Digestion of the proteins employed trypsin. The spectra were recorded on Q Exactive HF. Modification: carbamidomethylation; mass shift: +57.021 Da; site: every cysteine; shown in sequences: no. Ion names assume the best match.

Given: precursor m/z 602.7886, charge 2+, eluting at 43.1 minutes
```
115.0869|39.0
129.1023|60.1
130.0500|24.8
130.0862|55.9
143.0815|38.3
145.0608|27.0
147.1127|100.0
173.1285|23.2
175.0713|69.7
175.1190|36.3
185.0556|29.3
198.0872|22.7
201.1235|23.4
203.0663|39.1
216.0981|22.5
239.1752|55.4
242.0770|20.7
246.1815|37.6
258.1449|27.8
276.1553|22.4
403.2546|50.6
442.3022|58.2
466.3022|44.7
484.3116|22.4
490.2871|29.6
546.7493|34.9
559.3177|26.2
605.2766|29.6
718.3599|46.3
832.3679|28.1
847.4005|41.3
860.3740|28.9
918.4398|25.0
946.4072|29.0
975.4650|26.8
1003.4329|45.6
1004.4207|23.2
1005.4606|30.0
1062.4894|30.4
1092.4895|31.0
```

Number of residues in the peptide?
Residue count: 12.

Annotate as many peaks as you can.
y1+ 147.1127; y2+ 276.1553; y5+ 605.2766; y6+ 718.3599; y7+ 847.4005; y8+ 918.4398; y9+ 975.4650; y10+ 1062.4894; b2+ 143.0815; y1-H2O+ 129.1023; y1-NH3+ 130.0862; y2-H2O+ 258.1449; a2+ 115.0869; ASG-H2O internal 198.0872; ASG internal 216.0981

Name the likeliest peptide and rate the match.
{"AASGAELDDVEK": "very strong, 99%"}

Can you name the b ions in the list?
b2.